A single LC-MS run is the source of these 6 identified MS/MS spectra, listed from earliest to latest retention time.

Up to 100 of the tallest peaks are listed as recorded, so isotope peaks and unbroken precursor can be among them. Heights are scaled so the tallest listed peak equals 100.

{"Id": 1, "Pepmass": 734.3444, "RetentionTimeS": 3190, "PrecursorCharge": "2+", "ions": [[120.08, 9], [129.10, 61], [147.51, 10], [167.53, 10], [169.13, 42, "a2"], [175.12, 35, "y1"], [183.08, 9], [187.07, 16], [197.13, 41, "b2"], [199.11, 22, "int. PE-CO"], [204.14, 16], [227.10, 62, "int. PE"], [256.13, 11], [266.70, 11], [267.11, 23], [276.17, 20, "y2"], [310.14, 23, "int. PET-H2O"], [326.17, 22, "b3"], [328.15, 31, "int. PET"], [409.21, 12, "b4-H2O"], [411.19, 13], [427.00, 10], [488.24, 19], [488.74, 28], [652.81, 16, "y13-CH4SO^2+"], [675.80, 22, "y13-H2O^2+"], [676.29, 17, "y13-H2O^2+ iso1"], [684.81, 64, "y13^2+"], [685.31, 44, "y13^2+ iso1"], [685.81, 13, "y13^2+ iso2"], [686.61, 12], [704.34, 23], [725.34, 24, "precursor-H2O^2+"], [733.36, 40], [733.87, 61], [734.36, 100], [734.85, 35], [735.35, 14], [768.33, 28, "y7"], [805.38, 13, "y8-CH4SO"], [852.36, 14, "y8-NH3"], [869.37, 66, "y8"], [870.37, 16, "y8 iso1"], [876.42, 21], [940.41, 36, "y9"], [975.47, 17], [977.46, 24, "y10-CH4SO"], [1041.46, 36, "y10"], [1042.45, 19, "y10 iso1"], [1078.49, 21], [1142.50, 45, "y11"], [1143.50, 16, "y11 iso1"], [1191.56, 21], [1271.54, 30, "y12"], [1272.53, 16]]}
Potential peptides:
- VPETTATSNM(ox)SGTR (0.99)
Calculated mass: 1466.6671 Da | Bond coverage: 9 of 13 | From protein: Testis-expressed protein 101 (Tex101, Q9JMI7) | Precursor neutral mass: 1466.674 Da

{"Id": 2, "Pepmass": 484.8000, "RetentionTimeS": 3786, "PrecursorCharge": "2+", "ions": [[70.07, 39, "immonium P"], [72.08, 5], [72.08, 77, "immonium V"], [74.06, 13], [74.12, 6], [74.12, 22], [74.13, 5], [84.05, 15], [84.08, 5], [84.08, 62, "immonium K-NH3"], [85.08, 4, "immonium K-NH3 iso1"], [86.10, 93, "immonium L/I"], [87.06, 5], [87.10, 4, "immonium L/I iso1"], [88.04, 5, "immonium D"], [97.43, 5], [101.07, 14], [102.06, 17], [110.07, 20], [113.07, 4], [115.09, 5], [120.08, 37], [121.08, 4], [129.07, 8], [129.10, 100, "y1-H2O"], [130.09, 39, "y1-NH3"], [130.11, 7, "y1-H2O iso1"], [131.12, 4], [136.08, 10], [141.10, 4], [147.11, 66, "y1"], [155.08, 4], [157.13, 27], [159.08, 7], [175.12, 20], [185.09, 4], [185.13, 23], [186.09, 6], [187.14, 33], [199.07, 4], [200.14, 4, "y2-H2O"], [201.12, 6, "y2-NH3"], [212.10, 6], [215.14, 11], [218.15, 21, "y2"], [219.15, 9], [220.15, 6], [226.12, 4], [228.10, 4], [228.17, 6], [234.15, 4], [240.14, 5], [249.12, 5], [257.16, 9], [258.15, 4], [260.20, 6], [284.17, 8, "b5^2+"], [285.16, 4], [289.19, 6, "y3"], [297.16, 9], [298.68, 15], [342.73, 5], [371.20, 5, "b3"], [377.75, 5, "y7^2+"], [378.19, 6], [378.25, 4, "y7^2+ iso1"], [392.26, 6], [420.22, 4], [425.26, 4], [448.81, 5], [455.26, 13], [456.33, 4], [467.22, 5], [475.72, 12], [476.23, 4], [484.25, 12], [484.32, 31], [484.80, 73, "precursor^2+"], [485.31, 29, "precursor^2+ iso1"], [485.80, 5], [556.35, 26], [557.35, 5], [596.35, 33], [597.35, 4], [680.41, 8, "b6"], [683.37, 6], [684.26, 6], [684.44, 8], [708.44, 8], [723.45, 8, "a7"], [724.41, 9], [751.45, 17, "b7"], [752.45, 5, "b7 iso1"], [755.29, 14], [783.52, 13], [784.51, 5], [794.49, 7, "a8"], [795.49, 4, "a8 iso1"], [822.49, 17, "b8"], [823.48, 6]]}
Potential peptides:
- VDRVPLAAK (0.95)
Calculated mass: 967.5815 Da | Bond coverage: 6 of 8 | From protein: Transcription initiation factor TFIID subunit 7 (Taf7, Q9R1C0) | Precursor neutral mass: 967.585 Da

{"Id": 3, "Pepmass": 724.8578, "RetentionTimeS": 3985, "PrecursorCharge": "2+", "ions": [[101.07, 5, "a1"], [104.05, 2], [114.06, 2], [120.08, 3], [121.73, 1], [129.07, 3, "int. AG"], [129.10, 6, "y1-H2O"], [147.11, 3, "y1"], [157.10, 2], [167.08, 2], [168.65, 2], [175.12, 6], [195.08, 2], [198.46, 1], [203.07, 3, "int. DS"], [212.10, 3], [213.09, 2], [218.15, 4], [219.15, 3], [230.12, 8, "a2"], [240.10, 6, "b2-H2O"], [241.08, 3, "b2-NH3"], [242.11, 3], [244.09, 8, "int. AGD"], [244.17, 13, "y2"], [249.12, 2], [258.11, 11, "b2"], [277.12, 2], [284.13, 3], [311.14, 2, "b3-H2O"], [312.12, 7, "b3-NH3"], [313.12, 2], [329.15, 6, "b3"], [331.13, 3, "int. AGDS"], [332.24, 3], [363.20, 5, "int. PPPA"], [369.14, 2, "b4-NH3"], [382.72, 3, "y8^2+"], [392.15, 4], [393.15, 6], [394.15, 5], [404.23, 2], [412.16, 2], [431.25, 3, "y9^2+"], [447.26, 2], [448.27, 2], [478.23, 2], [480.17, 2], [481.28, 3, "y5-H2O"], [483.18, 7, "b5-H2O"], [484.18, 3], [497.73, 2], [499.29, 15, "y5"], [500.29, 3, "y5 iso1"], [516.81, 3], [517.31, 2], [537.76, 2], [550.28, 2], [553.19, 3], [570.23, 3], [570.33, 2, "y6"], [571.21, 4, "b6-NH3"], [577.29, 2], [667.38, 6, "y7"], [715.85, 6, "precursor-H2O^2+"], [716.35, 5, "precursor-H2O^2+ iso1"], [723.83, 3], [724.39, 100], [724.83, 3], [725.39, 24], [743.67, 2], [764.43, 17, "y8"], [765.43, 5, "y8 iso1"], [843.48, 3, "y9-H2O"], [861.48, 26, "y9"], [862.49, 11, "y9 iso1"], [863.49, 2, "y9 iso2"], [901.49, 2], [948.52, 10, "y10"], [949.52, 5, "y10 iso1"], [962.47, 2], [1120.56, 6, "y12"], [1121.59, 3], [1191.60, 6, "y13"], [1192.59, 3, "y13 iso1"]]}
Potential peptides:
- QEAGDSPPPAPGTPK (0.99)
Calculated mass: 1447.6943 Da | Bond coverage: 10 of 14 | From protein: Transcription initiation factor TFIID subunit 6 (Taf6, Q62311) | Precursor neutral mass: 1447.701 Da

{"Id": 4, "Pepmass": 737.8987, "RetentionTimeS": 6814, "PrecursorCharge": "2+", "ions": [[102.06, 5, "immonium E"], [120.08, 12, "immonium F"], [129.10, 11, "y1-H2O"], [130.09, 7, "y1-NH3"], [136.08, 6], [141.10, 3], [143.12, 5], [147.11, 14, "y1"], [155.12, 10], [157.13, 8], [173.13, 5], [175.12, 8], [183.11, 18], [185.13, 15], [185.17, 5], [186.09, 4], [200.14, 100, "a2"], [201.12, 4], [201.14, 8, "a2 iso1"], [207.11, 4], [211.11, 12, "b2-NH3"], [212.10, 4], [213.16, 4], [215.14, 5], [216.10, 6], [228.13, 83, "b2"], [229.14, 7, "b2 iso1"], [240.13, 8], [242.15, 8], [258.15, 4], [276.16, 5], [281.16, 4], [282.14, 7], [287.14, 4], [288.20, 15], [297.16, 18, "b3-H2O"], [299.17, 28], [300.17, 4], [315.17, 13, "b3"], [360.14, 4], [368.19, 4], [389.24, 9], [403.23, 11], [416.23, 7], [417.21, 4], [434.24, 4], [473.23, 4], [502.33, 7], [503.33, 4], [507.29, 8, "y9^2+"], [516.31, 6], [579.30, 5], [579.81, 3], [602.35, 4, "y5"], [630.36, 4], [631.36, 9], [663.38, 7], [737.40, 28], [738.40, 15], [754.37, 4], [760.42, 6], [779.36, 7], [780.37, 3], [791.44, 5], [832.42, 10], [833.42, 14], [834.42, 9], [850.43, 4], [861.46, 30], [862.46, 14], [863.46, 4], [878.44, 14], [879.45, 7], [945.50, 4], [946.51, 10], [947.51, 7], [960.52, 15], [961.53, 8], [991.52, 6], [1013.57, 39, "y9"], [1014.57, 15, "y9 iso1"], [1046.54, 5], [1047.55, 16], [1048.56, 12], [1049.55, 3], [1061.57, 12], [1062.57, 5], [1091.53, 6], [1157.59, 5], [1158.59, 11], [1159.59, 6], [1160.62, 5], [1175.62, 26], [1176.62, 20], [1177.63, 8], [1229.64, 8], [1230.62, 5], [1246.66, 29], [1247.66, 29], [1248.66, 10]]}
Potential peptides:
- LNSFPNSIENVLK (0.90)
Calculated mass: 1473.7827 Da | Bond coverage: 5 of 12 | From protein: Proteasome activator complex subunit 4 (Psme4, Q5SSW2) | Precursor neutral mass: 1473.783 Da
Likely interfering peptide: NLANTVTEEILEK (2+), giving y2 at 276.16, b3 at 299.17, y3 at 389.24, y4 at 502.33, y5 at 631.36, y7 at 861.46, y8 at 960.52, y9 at 1061.57, y10 at 1175.62, y11 at 1246.66

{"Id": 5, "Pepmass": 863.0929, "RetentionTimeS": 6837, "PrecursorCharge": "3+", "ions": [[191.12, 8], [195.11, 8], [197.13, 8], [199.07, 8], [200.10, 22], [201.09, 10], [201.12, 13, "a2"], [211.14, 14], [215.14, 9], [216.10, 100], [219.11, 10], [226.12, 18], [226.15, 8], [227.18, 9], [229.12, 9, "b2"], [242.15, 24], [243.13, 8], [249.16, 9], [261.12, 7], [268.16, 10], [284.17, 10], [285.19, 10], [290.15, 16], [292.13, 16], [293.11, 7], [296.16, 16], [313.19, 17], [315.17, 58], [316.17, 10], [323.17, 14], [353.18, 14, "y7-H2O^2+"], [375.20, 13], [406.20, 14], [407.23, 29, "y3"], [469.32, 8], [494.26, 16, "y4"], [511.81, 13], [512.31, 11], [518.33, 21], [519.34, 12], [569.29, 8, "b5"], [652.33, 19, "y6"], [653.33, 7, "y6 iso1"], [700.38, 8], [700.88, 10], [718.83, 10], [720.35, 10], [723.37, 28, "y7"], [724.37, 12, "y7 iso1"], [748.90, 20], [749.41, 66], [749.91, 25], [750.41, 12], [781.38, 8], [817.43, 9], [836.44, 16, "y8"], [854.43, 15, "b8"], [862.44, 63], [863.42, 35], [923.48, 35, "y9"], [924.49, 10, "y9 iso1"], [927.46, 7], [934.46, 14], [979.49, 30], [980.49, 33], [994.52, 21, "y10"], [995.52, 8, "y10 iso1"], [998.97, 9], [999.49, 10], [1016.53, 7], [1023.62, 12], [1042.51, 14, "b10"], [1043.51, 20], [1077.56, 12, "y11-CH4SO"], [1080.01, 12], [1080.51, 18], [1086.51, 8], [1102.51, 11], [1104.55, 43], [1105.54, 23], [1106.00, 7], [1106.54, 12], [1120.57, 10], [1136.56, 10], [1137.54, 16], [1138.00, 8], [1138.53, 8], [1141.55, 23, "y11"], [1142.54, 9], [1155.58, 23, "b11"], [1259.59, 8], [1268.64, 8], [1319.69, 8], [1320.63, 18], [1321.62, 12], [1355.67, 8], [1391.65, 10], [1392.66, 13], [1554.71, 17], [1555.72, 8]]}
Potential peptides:
- IDDPKGDISTLYQM(ox)ASLASASPYK (0.99)
Calculated mass: 2586.2523 Da | Bond coverage: 13 of 23 | From protein: Meiosis 1 arrest protein (M1ap, Q9Z0E1) | Precursor neutral mass: 2586.257 Da

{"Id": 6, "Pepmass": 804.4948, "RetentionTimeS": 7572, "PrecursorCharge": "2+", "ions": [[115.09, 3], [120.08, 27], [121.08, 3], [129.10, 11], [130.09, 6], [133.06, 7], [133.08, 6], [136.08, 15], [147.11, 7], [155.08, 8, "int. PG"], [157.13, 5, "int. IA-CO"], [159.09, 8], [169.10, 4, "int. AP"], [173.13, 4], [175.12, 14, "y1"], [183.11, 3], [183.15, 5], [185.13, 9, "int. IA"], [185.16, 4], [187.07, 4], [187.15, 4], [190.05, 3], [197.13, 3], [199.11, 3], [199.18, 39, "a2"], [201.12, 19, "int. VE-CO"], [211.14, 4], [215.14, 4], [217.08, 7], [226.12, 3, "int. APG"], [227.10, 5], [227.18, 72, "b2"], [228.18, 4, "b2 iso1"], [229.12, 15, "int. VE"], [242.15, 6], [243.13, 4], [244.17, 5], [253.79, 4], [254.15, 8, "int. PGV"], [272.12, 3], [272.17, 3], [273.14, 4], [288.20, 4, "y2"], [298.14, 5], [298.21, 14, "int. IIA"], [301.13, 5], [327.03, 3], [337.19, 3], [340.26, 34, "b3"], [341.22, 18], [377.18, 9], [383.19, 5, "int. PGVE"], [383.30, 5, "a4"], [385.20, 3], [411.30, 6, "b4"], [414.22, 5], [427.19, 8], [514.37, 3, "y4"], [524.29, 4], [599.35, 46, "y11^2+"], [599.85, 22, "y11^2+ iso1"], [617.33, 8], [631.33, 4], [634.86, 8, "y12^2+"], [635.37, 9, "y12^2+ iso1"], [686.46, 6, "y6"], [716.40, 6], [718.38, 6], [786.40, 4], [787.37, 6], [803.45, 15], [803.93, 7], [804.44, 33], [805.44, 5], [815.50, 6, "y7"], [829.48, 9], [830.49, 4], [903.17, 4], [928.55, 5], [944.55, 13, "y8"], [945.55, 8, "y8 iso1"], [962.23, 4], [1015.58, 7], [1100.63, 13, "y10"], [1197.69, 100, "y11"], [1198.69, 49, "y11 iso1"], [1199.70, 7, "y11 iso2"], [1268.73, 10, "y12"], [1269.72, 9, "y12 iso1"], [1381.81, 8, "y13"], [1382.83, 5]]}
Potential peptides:
- LIIAPGVEETALIIR (0.99)
Calculated mass: 1606.9658 Da | Bond coverage: 10 of 14 | From protein: Protein shortage in chiasmata 1 ortholog (Shoc1, A2ALV5) | Precursor neutral mass: 1606.975 Da

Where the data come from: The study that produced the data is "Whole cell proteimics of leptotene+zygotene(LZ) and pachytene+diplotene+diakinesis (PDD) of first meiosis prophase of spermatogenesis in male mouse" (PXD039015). The sample analysed here came from Mus musculus. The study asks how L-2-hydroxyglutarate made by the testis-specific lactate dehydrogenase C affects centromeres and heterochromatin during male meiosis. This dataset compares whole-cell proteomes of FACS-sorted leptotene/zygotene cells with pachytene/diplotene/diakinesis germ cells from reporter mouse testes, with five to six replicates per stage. The proteins underwent trypsin digestion. MS/MS on Q Exactive Plus, fragmentation by HCD.